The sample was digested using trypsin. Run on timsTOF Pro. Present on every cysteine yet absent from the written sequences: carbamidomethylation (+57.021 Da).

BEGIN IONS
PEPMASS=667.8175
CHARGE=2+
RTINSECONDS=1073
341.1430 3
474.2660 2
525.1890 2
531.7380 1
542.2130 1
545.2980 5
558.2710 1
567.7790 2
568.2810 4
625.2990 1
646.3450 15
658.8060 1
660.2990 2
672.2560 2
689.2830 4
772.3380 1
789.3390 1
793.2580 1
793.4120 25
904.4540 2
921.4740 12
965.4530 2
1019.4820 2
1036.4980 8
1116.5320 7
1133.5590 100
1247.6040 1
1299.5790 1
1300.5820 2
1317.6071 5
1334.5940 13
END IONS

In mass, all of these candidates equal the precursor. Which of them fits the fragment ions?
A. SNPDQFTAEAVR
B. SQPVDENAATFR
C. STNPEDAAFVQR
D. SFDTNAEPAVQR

A
Matched b and y ions: 10 for A, 1 for B, 1 for C and 1 for D.

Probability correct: 0.99
Fragment annotation: int PDQ 341.1430; y4 474.2660; b5-NH3 525.1890; b5 542.2130; y5 545.2980; y10-H2O(2+) 558.2710; y6 646.3450; precursor-H2O(2+) 658.8060; b6-NH3 672.2560; b6 689.2830; y7 793.4120; y8-NH3 904.4540; y8 921.4740; y9-NH3 1019.4820; y9 1036.4980; y10-NH3 1116.5320; y10 1133.5590; y11 1247.6040